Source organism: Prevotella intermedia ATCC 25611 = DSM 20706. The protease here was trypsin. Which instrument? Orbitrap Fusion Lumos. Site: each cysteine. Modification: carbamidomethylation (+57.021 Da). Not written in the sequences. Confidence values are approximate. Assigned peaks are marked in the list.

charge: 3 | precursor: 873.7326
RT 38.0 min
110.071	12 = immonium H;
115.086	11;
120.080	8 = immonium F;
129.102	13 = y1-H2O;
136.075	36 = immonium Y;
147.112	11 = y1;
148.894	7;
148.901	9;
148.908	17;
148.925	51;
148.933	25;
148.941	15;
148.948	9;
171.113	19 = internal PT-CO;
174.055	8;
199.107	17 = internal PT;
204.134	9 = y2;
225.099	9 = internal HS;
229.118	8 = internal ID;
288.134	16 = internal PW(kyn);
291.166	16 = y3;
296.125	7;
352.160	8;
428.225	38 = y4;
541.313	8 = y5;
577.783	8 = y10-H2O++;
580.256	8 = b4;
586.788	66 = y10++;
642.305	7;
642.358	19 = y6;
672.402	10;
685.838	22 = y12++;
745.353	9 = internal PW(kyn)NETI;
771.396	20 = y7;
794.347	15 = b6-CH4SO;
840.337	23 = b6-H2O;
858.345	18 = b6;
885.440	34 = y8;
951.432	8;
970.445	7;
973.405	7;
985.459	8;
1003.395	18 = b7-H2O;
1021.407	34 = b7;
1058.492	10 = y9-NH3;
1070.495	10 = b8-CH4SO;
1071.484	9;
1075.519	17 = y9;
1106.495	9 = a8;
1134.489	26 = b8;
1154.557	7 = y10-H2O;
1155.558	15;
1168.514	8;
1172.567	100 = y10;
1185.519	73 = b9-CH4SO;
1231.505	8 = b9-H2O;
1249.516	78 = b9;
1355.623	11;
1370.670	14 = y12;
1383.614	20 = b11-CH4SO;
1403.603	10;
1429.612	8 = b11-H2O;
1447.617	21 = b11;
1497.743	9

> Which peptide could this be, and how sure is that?
EFM(ox)RYDYIDPTPW(kyn)NETIHSGK
Confidence in the match: 90%

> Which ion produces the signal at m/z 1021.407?
m/z 1021.407 is due to b7, that is, the first 7 residues (EFMRYDY), charge 1+.

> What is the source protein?
Uncharacterized protein (CTM46_02490, A0A2D3LIQ0), residues 169 to 189; it is shared, with other genes numbering 1.